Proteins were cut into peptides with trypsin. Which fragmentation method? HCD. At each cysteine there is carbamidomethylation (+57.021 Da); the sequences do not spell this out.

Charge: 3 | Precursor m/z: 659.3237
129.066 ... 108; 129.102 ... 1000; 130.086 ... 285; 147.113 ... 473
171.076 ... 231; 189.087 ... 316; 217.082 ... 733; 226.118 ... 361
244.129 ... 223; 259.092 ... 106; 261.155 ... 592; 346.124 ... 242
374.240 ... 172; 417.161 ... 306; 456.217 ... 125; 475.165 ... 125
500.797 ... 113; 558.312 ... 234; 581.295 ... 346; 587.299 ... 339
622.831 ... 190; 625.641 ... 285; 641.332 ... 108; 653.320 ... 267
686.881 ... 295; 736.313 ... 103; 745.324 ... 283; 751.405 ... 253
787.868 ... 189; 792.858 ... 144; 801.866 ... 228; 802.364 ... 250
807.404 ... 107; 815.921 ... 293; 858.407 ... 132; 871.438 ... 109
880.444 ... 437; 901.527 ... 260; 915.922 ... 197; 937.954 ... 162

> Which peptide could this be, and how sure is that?
TDEEEKEDRAAQSLLNK
Posterior probability: 0.99
Close rivals: none found

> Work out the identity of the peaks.
129.102 is y1-H2O, 130.086 is y1-NH3, 147.113 is y1, 189.087 is a2, 217.082 is b2, 244.129 is y2-NH3, 259.092 is int. EE, 261.155 is y2, 346.124 is b3, 374.240 is y3, 475.165 is b4, 500.797 is y9 2+, 558.312 is y10 2+, 587.299 is y15 3+, 622.831 is y11 2+, 625.641 is y16 3+, 653.320 is prec-H2O 3+, 686.881 is y12 2+, 736.313 is b13-H2O 2+, 745.324 is b13 2+, 751.405 is y13 2+, 792.858 is b14-H2O 2+, 801.866 is b14 2+, 802.364 is b14 2+ 13C, 807.404 is y14-NH3 2+, 815.921 is y14 2+, 858.407 is b15 2+, 871.438 is y15-H2O 2+, 880.444 is y15 2+, 937.954 is y16 2+